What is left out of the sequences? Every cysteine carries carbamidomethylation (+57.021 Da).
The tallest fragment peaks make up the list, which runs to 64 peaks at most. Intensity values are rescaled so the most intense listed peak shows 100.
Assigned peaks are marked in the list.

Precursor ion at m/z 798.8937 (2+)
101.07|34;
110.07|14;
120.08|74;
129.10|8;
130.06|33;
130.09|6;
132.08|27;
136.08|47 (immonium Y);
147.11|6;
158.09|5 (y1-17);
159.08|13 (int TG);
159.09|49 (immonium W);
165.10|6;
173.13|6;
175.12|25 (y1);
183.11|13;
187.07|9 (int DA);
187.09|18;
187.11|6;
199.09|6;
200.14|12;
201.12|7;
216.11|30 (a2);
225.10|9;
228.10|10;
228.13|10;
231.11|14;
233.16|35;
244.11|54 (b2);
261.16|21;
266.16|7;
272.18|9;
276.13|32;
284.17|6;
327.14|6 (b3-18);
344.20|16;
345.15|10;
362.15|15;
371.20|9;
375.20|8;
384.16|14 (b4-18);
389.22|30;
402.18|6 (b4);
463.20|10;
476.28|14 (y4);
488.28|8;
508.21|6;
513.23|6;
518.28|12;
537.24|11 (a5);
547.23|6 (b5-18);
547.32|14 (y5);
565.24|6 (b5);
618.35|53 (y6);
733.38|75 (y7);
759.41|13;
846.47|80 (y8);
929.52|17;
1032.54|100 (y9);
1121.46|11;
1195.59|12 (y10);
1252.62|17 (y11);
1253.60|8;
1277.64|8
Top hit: GWTGYWIDAASTLR - 0.99
Chemical formula: C74H105N19O21
Theoretical neutral mass: 1595.7732 Da
Intensity explained: 51%
Backbone bonds with an ion: 10 of 13
Residues whose order the peaks leave open: G1-W2, S11-L13

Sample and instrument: The proteins underwent trypsin digestion. Run on Q Exactive. Fragment peaks have been charge-reduced to 1+ wherever their charge could be determined.